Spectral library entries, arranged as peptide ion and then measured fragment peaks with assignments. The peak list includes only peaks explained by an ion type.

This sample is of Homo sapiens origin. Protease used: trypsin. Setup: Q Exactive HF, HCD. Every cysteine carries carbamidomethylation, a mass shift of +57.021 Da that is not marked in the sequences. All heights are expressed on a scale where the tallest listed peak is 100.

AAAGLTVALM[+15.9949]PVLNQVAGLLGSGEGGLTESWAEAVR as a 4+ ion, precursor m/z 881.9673
242.1500 19 int AGL
272.1246 11 int AEA
345.2253 21 y3
384.2238 13 b5
474.2671 22 y4
545.3046 37 y5
566.3324 24 b7-H2O
584.3344 17 b7
731.3850 35 y6
750.4448 10 b9-H2O
768.4620 20 b9
803.3743 10 y16^2
818.4149 67 y7
897.4871 18 b10-H2O
915.5016 37 b10
947.4567 58 y8
1048.5061 100 y9
1111.6125 14 b12
1161.5870 21 y10
1218.6143 16 y11
1275.6335 42 y12
1461.6938 14 y14
1548.7349 16 y15
1605.7408 30 y16
Probability correct: 99%

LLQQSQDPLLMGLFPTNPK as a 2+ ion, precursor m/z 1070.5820
199.1803 17 a2
227.1754 15 b2
244.1663 21 y2
355.2365 19 b3
550.3004 54 y10-H2O^2
556.3101 100 y5
703.3785 38 y6
813.4042 16 b7
873.4845 43 y8
1004.5242 37 y9
1117.6090 23 y10
1327.7474 96 y12
1442.7749 26 y13
1570.8323 14 y14
1657.8661 29 y15
1768.9072 13 y16-NH3
Probability correct: 99%

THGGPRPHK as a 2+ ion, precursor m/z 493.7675
70.0660 8 P immonium
84.0814 57 K-NH3 immonium
101.1076 6 K immonium
110.0716 52 H immonium
129.1025 100 y1-H2O
130.0865 13 y1-NH3
147.1129 48 y1
211.1191 8 a2
221.1031 6 b2-H2O
239.1141 67 b2
296.1352 7 b3
420.7136 6 b8^2
443.2450 37 y8^2
484.7621 19 precursor-H2O^2
691.4001 8 y6
731.3928 7 y7-NH3
748.4222 89 y7
Probability correct: 95%